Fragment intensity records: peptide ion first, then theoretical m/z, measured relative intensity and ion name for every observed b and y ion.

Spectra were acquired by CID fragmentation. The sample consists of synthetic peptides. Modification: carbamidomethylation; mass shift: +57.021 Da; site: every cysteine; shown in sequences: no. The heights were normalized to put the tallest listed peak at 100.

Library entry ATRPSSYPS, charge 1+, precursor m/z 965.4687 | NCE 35
329.19 62 "b3"
366.17 6 "y3"
426.25 4 "b4"
453.20 4 "y4"
513.28 11 "b5"
540.23 1 "y5"
600.31 28 "b6"
637.28 35 "y6"
763.37 100 "b7"
793.38 21 "y7"
860.43 61 "b8"
894.43 8 "y8"

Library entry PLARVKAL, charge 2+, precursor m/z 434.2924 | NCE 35
132.10 5 "y1"
203.14 20 "y2"
211.14 19 "b2"
282.18 3 "b3"
329.22 3 "y6²⁺"
331.23 6 "y3"
333.23 61 "b6²⁺"
368.75 100 "b7²⁺"
385.77 11 "y7²⁺"
438.28 6 "b4"
537.35 9 "b5"
586.40 7 "y5"
657.44 79 "y6"
665.45 58 "b6"
736.48 8 "b7"
770.52 23 "y7"

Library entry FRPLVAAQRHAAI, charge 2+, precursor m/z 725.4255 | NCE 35
304.18 11 "b2"
411.24 11 "y4"
468.77 11 "y9²⁺"
514.31 7 "b4"
520.31 43 "b9²⁺"
567.34 11 "y5"
573.84 11 "y11²⁺"
588.84 18 "b10²⁺"
613.38 14 "b5"
624.36 32 "b11²⁺"
651.89 71 "y12²⁺"
659.88 100 "b12²⁺"
684.42 32 "b6"
695.39 32 "y6"
755.46 11 "b7"
766.43 14 "y7"
837.47 18 "y8"
883.51 18 "b8"
936.54 11 "y9"
1039.62 25 "b9"
1146.67 89 "y11"

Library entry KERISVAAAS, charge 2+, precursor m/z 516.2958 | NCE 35
177.09 2 "y2"
392.74 6 "b7²⁺"
414.25 8 "b3"
428.26 43 "b8²⁺"
463.77 100 "b9²⁺"
713.43 5 "b6"
774.45 2 "y8"
784.47 8 "b7"
855.50 10 "b8"
903.49 4 "y9"
926.54 2 "b9"

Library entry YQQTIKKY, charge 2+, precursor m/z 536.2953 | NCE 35
182.08 14 "y1"
276.18 3 "y4²⁺"
292.13 77 "b2"
310.18 49 "y2"
381.71 10 "b6²⁺"
390.73 6 "y6²⁺"
420.19 22 "b3"
438.27 40 "y3"
445.76 100 "b7²⁺"
454.76 80 "y7²⁺"
521.24 14 "b4"
551.36 11 "y4"
634.32 36 "b5"
652.40 39 "y5"
762.41 28 "b6"
780.46 90 "y6"
890.51 22 "b7"
908.52 10 "y7"

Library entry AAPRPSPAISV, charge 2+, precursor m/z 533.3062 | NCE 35
205.12 41 "y2"
318.20 4 "y3"
374.71 2 "b8²⁺"
396.24 12 "b4"
431.25 39 "b9²⁺"
462.27 34 "y9²⁺"
474.77 92 "b10²⁺"
486.29 8 "y5"
493.29 1 "b5"
580.32 7 "b6"
670.38 6 "y7"
748.41 14 "b8"
861.49 100 "b9"
923.53 3 "y9"
948.53 2 "b10"